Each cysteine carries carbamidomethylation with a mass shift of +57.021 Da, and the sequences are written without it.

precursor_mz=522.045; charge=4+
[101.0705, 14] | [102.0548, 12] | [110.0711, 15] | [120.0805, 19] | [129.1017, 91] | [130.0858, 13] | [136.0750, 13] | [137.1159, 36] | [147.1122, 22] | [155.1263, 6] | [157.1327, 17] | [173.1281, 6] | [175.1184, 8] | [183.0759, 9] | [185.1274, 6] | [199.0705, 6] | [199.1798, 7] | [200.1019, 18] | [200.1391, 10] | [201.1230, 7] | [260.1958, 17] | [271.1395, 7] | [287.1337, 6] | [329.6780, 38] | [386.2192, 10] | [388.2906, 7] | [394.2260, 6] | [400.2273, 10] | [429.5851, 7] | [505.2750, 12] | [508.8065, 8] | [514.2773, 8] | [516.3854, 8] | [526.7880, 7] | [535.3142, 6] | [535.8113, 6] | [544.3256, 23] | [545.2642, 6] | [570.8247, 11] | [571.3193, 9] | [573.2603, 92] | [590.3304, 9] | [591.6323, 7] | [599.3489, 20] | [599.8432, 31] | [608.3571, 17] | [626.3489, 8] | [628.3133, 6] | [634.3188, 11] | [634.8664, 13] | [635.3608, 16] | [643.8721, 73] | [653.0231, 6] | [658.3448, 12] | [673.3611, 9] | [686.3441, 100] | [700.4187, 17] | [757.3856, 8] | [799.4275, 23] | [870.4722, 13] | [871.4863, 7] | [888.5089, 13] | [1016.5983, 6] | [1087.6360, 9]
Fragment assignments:
- b6, 686.3441
- b5, 573.2603
- y1-H2O, 129.1017
- y11^2, 643.8721
- y10-NH3^2, 599.8432
- y9^2, 544.3256
- b7, 799.4275
- y1, 147.1122
- y10-H2O^2, 599.3489
- internal AQ, 200.1019
- y2, 260.1958
- y12^2, 700.4187
- y10^2, 608.3571
- internal LA-CO, 157.1327
- y11-NH3^2, 635.3608
- imm. Q, 101.0705
- y1-NH3, 130.0858
- y11-H2O^2, 634.8664
- y7, 888.5089
- b8, 870.4722
- imm. E, 102.0548
- a6, 658.3448
- internal AK, 200.1391
- b11-H2O^2, 590.3304
- y9, 1087.6360
- y4, 516.3854
- y8^2, 508.8065
- y11^3, 429.5851
- y7-NH3, 871.4863
- y3, 388.2906
- internal AQA, 271.1395
- internal LA, 185.1274
- y9-NH3^2, 535.8113
- y8, 1016.5983
- b5^2, 287.1337
- a5, 545.2642
- y9-H2O^2, 535.3142
Plausible peptides:
  ASREEILAQAKENEKKLK: secure
Formula: C89H157N27O30 | Explained intensity: 72% | Order not fixed by the main ion series: A1-E5, E12-E14

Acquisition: This one is from Homo sapiens. Conditions of this sample: material: cell lysate; method: SILAC, Q Exactive; silac pair: MCF-10A vs MCF-7. The proteins underwent trypsin digestion. The spectra were recorded with HCD fragmentation.